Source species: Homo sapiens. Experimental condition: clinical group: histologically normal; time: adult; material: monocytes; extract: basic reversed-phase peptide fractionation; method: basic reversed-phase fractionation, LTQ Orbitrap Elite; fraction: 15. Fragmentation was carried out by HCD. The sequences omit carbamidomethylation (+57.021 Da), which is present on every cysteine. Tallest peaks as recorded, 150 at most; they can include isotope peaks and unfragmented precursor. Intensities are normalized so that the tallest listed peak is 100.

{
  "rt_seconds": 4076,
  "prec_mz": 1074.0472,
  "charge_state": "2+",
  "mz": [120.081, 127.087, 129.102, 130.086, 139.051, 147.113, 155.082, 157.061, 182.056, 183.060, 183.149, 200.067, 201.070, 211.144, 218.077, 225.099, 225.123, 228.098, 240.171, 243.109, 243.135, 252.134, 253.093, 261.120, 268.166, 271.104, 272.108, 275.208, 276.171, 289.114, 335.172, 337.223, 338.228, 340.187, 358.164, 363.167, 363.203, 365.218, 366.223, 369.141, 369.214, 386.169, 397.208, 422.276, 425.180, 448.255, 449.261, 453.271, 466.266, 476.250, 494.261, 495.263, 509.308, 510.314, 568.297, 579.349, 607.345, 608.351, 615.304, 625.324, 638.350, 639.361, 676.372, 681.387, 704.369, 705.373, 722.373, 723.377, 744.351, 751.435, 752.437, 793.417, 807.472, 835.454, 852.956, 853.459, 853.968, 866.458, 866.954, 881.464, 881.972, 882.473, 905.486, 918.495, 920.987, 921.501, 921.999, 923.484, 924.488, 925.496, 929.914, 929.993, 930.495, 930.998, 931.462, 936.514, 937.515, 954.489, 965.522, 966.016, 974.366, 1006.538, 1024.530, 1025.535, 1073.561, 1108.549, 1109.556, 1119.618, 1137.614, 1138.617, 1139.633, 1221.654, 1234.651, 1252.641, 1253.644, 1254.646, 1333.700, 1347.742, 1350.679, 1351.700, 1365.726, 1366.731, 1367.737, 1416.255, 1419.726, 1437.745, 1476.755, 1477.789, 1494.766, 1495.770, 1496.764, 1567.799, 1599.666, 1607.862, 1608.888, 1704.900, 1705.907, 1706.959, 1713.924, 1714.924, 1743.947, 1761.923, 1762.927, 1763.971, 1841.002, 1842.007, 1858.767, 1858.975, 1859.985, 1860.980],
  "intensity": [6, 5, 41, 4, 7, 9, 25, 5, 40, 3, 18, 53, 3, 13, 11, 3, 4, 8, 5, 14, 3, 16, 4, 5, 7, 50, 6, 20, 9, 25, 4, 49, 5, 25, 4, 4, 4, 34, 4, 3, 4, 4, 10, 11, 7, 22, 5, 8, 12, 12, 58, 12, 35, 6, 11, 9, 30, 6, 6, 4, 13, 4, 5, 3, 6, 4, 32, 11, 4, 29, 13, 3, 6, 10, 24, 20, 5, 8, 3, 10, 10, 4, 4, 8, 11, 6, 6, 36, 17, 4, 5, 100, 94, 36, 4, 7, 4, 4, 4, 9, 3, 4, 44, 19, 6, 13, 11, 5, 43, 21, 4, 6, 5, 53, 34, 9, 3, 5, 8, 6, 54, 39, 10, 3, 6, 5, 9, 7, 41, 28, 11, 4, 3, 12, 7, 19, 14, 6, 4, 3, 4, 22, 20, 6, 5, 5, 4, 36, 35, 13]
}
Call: (+43.01)-SSAPGPLELDLTGDLESFKK 99%
Monoisotopic mass: 2146.0794 Da
Mass error: +0.2 ppm
Explained intensity: 75%
Cleavages seen: 18 of 19
Protein match: Rho GDP-dissociation inhibitor 1 (ARHGDIA, P52565)
Location: 80-99
Observed mass: 2146.080 Da
Fragment matches: 147.11 is y(1) +K, 275.21 is y(2) +K, 422.28 is y(3) +F, 509.31 is y(4) +S, 638.35 is y(5) +E, 751.44 is y(6) +L, 866.46 is y(7) +D, 923.48 is y(8) +G, 1024.53 is y(9) +T, 1137.61 is y(10) +L, 1252.64 is y(11) +D, 1365.73 is y(12) +L, 1494.77 is y(13) +E, 1607.86 is y(14) +L, 1704.90 is y(15) +P, 852.96 is y(15)(2+), 1761.92 is y(16) +G, 881.46 is y(16)(2+), 1858.98 is y(17) +P, 929.99 is y(17)(2+), 218.08 is b(2) +(+43.01)-SS, 289.11 is b(3) +A, 386.17 is b(4) +P, 129.10 is y(1)-18, 130.09 is y(1)-17, 1476.76 is y(13)-18, 920.99 is y(17)-18(2+), 200.07 is b(2)-18, 271.10 is b(3)-18, 425.18 is b(5)-18, 261.12 is a(3), 127.09 is int PG-28, 155.08 is int PG, 183.15 is int PL-28, 211.14 is int PL, 225.12 is int LE-18, 243.14 is int LE, 252.13 is int PGP, 268.17 is int GPL, 276.17 is int FK, 340.19 is int PLE, 363.20 is int SFK, 365.22 is int PGPL, 397.21 is int GPLE, 453.27 is int PLEL, 494.26 is int PGPLE, 568.30 is int PLELD, 607.35 is int PGPLEL, 120.08 is immonium F, 201.07 is b(2)-18 M+1, 272.11 is b(3)-18 M+1, 366.22 is int PGPL M+1, 495.26 is int PGPLE M+1, 510.31 is y(4) M+1, 608.35 is int PGPLEL M+1, 752.44 is y(6) M+1, 853.46 is y(15)(2+) M+1, 853.97 is y(15)(2+) M+2, 881.97 is y(16)(2+) M+1, 882.47 is y(16)(2+) M+2, 924.49 is y(8) M+1, 925.50 is y(8) M+2, 930.50 is y(17)(2+) M+1, 931.00 is y(17)(2+) M+2, 1025.54 is y(9) M+1, 1138.62 is y(10) M+1, 1253.64 is y(11) M+1, 1254.65 is y(11) M+2, 1366.73 is y(12) M+1, 1367.74 is y(12) M+2, 1495.77 is y(13) M+1, 1496.76 is y(13) M+2, 1705.91 is y(15) M+1, 1762.93 is y(16) M+1, 1859.99 is y(17) M+1, 1860.98 is y(17) M+2